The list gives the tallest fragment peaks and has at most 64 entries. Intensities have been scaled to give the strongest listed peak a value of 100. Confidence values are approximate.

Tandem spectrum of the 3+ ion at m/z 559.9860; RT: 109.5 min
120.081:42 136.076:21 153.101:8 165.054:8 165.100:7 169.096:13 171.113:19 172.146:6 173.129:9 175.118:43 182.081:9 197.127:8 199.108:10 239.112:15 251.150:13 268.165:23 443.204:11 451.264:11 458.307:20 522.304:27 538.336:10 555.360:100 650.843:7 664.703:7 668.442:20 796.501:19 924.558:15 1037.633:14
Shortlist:
* TPSFAHLQQIPAVIR, 99%
Modifications: none
Formula: C77H124N22O20
Theoretical neutral mass: 1676.9362 Da
Mass error: -0.0 ppm
Intensity explained: 69%
Backbone bonds with an ion: 7 of 14
Protein's organism: Proteus mirabilis
Order not fixed by the main ion series: T1-P2, S3-L7, A12-I14
Peaks accounted for: {"555.360": "y5", "175.118": "y1", "120.081": "immonium F", "268.165": "PAV internal", "458.307": "y4", "668.442": "y6", "796.501": "y7", "171.113": "a2", "924.558": "y8", "251.150": "HL internal", "169.096": "PA internal", "443.204": "SFAH internal", "199.108": "b2", "538.336": "y5-17"}

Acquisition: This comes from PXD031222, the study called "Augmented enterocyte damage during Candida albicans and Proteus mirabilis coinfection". Organisms in this study: Candida albicans and Proteus mirabilis HI4320. Sample details: strain: HI4320; medium: KBM cell culture medium; treatment: none (unconditioned medium); time: 5 h. The protease used was trypsin. Spectra were acquired on Q Exactive HF.